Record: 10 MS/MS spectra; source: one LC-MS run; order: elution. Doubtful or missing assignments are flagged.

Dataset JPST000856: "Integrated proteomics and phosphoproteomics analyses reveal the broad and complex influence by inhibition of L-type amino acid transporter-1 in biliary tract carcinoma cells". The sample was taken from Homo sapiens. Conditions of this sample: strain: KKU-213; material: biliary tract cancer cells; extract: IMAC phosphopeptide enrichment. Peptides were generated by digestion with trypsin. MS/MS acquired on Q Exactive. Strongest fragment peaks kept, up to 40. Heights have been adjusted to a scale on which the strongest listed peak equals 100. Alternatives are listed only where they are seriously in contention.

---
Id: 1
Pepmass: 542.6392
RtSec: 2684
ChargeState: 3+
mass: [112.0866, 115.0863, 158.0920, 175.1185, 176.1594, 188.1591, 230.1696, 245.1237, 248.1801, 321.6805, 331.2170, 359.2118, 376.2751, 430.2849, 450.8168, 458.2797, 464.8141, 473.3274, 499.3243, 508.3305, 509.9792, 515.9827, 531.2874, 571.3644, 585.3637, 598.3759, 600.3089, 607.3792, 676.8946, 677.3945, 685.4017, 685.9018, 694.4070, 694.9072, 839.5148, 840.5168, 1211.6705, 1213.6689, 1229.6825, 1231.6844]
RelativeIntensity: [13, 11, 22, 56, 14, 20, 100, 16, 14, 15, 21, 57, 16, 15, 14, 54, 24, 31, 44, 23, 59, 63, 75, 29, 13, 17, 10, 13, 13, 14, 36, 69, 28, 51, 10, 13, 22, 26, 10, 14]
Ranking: {"(+229.16)-EVIK(+229.16)S(+79.97)PTASR": "confident, 99%"}
Labelled peaks: y1 (175.1185), y5 (531.2874), b1 (359.2118), b2 (458.2797), b3 (571.3644), b4++ (464.8141), y1-NH3 (158.0920), y2-NH3 (245.1237), y6-H3PO4 (600.3089), y9-H3PO4++ (585.3637), b5-H3PO4++ (499.3243), b7-H3PO4++ (598.3759), a1 (331.2170), a2 (430.2849), p-H3PO4+++ (509.9792), immonium R-NH3 (112.0866), intact tag (230.1696)

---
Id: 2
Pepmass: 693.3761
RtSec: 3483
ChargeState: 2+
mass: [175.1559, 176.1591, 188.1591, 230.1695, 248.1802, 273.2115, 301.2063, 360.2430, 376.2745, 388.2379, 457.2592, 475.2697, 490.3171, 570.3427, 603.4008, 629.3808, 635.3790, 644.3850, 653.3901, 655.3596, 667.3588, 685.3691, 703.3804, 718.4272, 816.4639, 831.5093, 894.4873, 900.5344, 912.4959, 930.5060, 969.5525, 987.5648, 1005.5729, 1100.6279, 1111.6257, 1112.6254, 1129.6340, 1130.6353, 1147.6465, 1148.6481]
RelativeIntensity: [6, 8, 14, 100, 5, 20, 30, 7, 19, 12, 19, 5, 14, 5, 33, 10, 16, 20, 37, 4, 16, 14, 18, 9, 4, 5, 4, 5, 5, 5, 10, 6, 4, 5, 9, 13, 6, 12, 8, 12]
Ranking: {"(+229.16)-ASS(+79.97)LDLNK(+229.16)": "confident, 99%"}
Labelled peaks: y1 (376.2745), y2 (490.3171), y3 (603.4008), y4 (718.4272), y5 (831.5093), b1 (301.2063), b2 (388.2379), y6-H3PO4 (900.5344), y7-H3PO4 (987.5648), b3-H3PO4 (457.2592), b4-H3PO4 (570.3427), b5-H3PO4 (685.3691), b7-H3PO4 (912.4959), a1 (273.2115), a2 (360.2430), p-H3PO4++ (644.3850), intact tag (230.1695)

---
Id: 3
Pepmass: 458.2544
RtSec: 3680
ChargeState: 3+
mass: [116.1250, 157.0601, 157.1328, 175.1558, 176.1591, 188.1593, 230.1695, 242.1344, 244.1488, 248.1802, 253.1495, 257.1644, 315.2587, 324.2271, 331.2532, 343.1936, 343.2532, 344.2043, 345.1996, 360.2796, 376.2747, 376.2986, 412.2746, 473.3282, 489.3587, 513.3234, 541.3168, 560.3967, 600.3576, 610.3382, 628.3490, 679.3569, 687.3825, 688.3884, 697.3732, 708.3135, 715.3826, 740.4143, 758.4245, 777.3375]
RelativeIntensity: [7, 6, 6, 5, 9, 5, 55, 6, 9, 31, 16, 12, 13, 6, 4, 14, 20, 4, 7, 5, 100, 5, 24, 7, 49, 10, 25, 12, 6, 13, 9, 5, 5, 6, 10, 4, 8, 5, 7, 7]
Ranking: {"(+229.16)-LS(+79.97)ESSALK(+229.16)": "confident, 98%"}
Labelled peaks: y1 (376.2747), y2 (489.3587), y3 (560.3967), b1 (343.2532), b2-H3PO4 (412.2746), b3-H3PO4 (541.3168), b4-H3PO4 (628.3490), b4-H2O (708.3135), b5-H3PO4 (715.3826), a1 (315.2587), intact tag (230.1695)

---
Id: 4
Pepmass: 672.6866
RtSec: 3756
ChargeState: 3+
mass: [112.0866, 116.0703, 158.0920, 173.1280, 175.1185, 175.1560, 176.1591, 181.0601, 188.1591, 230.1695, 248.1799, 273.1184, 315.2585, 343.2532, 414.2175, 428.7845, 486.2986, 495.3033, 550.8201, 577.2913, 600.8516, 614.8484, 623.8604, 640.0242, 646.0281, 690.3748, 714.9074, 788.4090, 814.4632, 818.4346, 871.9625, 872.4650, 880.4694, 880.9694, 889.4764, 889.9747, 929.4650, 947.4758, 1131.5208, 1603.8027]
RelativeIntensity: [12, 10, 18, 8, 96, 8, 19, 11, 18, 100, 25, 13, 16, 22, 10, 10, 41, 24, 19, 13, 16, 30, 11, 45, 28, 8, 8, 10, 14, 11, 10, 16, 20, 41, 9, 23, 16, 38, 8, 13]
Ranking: {"(+229.16)-LSK(+229.16)S(+79.97)DEQLSSLDR": "likely, 75%", "(+229.16)-LS(+79.97)K(+229.16)SDEQLSSLDR": "unlikely, 20%"}
The fragments leave the site open.
Labelled peaks (top candidate): y1 (175.1185), y5 (577.2913), y6 (690.3748), y7 (818.4346), y8 (947.4758), b1 (343.2532), y1-NH3 (158.0920), y2-NH3 (273.1184), y8-H2O (929.4650), y10-H3PO4 (1131.5208), y12-H3PO4++ (788.4090), b4-H3PO4++ (428.7845), b5-H3PO4++ (486.2986), b6-H3PO4++ (550.8201), b7-H3PO4++ (614.8484), b9-H3PO4++ (714.9074), a1 (315.2585), p-H3PO4+++ (640.0242), immonium R-NH3 (112.0866), intact tag (230.1695)

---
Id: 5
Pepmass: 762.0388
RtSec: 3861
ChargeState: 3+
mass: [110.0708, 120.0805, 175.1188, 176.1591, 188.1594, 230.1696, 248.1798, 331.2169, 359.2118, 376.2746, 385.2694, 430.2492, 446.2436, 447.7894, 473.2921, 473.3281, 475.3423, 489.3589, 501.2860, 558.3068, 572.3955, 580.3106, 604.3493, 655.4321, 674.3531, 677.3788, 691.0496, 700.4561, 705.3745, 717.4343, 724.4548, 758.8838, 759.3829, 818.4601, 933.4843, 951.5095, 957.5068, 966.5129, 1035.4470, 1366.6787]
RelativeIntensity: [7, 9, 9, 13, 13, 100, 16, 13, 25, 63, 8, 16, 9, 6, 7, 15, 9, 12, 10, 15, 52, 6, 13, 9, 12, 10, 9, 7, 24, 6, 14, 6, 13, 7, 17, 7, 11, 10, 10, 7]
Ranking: {"(+229.16)-EAAGFLDRSTSS(+79.97)T(+79.97)PVK(+229.16)": "unlikely, 25%", "(+229.16)-EAAGFLDRS(+79.97)TSST(+79.97)PVK(+229.16)": "unlikely, 20%", "(+229.16)-EAAGFLDRSTS(+79.97)ST(+79.97)PVK(+229.16)": "unlikely, 20%", "(+229.16)-EAAGFLDRST(+79.97)SST(+79.97)PVK(+229.16)": "unlikely, 15%", "another sequence or form": "unlikely, 20%"}
The fragments leave the site open.
Labelled peaks (top candidate): y1 (376.2746), y2 (475.3423), y3 (572.3955), b1 (359.2118), b2 (430.2492), b3 (501.2860), b4 (558.3068), b5 (705.3745), b6 (818.4601), b7 (933.4843), y4-H3PO4 (655.4321), a1 (331.2169), a3 (473.2921), a5 (677.3788), immonium F (120.0805), intact tag (230.1696)

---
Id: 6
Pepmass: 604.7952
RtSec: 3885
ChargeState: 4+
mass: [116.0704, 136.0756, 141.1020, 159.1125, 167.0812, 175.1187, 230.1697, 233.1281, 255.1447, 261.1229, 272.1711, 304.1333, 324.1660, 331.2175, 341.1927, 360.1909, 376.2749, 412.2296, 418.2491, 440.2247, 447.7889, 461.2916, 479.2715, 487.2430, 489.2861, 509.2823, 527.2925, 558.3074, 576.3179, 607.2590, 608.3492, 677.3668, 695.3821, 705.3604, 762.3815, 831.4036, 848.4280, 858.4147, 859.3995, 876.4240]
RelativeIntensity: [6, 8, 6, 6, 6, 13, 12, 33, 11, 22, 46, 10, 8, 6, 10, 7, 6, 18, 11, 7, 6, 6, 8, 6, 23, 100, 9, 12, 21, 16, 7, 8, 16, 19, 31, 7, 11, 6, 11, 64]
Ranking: {"(+229.16)-TSASEGNPYVSSTLSVPAS(+79.97)PR": "confident, 99%"}
Labelled peaks: y1 (175.1187), y2 (272.1711), y5 (607.2590), y5++ (304.1333), b1 (331.2175), b2 (418.2491), b3 (489.2861), b4 (576.3179), b5 (705.3604), b6 (762.3815), b7 (876.4240), y2-NH3 (255.1447), y3-H3PO4 (341.1927), y4-H3PO4 (412.2296), y5-H3PO4 (509.2823), y6-H3PO4 (608.3492), y7-H3PO4 (695.3821), b4-H2O (558.3074), b7-H2O (858.4147), b7-NH3 (859.3995), a3 (461.2916), a5 (677.3668), a7 (848.4280), int. PY-CO (233.1281), int. PY (261.1229), int. PYV (360.1909), immonium Y (136.0756), intact tag (230.1697)

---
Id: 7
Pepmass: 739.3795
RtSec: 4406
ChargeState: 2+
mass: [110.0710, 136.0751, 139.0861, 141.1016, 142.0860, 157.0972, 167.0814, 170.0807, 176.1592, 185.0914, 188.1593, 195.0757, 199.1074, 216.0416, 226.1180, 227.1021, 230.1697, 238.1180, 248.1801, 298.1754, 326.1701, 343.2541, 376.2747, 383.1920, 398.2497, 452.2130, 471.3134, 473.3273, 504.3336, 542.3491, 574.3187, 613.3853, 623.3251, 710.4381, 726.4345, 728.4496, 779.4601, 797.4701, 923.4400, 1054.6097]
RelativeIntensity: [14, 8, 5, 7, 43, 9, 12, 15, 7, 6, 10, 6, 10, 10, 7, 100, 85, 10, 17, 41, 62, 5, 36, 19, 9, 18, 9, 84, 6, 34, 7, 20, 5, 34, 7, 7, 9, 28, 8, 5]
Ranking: {"(+229.16)-LS(+79.97)IQSS(+79.97)PK(+229.16)": "possible, 55%", "(+229.16)-LSIQS(+79.97)S(+79.97)PK(+229.16)": "possible, 40%"}
The fragments leave the site open.
Labelled peaks (top candidate): y1 (376.2747), y2 (473.3273), b1 (343.2541), b3 (623.3251), y3-H3PO4 (542.3491), intact tag (230.1697)

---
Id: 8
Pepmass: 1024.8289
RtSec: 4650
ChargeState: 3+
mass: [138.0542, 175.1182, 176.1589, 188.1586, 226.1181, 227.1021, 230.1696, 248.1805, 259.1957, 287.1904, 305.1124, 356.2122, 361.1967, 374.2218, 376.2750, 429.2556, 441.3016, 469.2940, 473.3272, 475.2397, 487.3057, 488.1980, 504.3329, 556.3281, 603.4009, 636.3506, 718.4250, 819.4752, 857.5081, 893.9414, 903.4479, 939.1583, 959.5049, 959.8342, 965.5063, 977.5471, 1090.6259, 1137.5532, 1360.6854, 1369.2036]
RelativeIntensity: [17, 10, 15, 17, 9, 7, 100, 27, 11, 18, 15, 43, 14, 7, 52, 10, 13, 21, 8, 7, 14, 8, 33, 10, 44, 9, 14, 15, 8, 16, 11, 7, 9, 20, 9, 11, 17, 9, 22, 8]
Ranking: {"(+229.16)-GS(+79.97)LSLS(+79.97)FEREPSTSDLGTTDVQK(+229.16)": "unlikely, 25%", "(+229.16)-GS(+79.97)LSLSFEREPS(+79.97)TSDLGTTDVQK(+229.16)": "unlikely, 15%", "(+229.16)-GS(+79.97)LSLSFEREPSTS(+79.97)DLGTTDVQK(+229.16)": "unlikely, 15%", "(+229.16)-GS(+79.97)LSLSFEREPST(+79.97)SDLGTTDVQK(+229.16)": "unlikely, 10%", "another sequence or form": "unlikely, 35%"}
The fragments leave the site open.
Labelled peaks (top candidate): y1 (376.2750), y2 (504.3329), y3 (603.4009), y4 (718.4250), y5 (819.4752), y7 (977.5471), y8 (1090.6259), b1 (287.1904), y2-NH3 (487.3057), b2-H3PO4 (356.2122), b3-H3PO4 (469.2940), b4-H3PO4 (556.3281), a1 (259.1957), int. EP (227.1021), int. PSTSD (488.1980), intact tag (230.1696)

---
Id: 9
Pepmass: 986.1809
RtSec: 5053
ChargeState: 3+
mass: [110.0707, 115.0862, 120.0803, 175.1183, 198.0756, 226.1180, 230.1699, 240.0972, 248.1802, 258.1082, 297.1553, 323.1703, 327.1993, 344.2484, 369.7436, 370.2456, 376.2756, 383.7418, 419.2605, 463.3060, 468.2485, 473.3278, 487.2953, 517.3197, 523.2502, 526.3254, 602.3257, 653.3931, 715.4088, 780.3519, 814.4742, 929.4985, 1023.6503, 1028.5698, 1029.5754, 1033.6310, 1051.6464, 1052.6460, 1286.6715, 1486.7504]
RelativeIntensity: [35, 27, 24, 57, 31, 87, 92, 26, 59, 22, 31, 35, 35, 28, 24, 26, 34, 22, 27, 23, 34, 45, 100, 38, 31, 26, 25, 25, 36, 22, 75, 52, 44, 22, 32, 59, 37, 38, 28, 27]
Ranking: {"(+229.16)-RTPS(+79.97)LALTPPQAEQEVDVLDVNVR": "possible, 55%", "(+229.16)-RT(+79.97)PSLALTPPQAEQEVDVLDVNVR": "unlikely, 35%"}
The fragments leave the site open.
Labelled peaks (top candidate): y1 (175.1183), y4 (487.2953), y5 (602.3257), y6 (715.4088), y7 (814.4742), y8 (929.4985), y9 (1028.5698), b6++ (468.2485), b4-H3PO4 (653.3931), b4-H3PO4++ (327.1993), b5-H3PO4++ (383.7418), b6-H3PO4++ (419.2605), b8-H3PO4 (1051.6464), b8-H3PO4++ (526.3254), int. PQA (297.1553), int. PPQ (323.1703), int. PPQAE (523.2502), intact tag (230.1699), b8-H3PO4 iso1 (1052.6460)

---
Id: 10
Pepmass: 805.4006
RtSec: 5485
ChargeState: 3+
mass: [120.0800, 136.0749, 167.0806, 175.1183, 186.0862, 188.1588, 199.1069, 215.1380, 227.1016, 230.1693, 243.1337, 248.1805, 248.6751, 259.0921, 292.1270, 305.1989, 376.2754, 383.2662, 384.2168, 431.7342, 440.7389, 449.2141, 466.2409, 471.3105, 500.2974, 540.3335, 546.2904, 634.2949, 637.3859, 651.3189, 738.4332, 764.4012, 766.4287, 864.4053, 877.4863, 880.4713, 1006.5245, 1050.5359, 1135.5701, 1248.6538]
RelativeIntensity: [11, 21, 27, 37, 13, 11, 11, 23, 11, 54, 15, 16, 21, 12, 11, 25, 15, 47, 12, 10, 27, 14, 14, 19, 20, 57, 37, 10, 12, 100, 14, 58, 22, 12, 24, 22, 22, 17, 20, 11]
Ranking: {"(+42.01)-AK(+229.16)S(+79.97)PENSTLEEILGQYQR": "confident, 99%"}
Labelled peaks: y1 (175.1183), y3 (466.2409), y5 (651.3189), y6 (764.4012), y7 (877.4863), y8 (1006.5245), y9 (1135.5701), y10 (1248.6538), b2 (471.3105), b5 (864.4053), y3-NH3 (449.2141), y5-NH3 (634.2949), b3-H3PO4 (540.3335), b4-H3PO4 (637.3859), b5-H3PO4 (766.4287), b6-H3PO4 (880.4713), b6-H3PO4++ (440.7389), int. GQ (186.0862), int. PE-CO (199.1069), int. TL (215.1380), int. PE (227.1016), int. LE (243.1337), int. EE (259.0921), int. QY (292.1270), immonium Y (136.0749), intact tag (230.1693)